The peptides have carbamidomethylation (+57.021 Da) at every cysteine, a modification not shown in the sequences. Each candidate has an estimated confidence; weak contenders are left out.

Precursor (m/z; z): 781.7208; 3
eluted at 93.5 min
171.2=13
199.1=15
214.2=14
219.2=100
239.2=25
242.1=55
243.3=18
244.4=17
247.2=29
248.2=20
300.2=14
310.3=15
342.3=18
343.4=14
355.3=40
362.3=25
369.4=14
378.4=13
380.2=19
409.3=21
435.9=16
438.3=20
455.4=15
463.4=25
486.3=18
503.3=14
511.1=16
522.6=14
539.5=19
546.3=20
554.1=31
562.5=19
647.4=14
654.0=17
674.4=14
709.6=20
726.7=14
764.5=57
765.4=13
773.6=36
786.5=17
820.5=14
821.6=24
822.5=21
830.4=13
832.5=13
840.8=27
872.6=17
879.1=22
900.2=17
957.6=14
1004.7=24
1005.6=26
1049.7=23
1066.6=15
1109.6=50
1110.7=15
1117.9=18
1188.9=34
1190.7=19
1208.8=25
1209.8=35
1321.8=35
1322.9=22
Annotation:
| m/z | ion |
|---|---|
| 310.3 | y2 |
| 438.3 | y4 |
| 820.5 | y8 |
| 1004.7 | y10 |
| 1117.9 | y11 |
| 1188.9 | y12 |
| 247.2 | b2 |
| 764.5 | b7 |
| 1321.8 | b12-H2O |
| 219.2 | a2 |
| 765.4 | b7 isotope |
| 1322.9 | b12-H2O isotope |
Match: FVEETGTDYLAIAIGTSHGAYK (probable)
Modifications: none
Theoretical neutral mass: 2342.1430 Da
Precursor error: -1.1 ppm
Organism: Deinococcus radiodurans

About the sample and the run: enzyme=trypsin. Fragment ions were generated by HCD. MS2 resolution: low (0.5 m/z tolerance).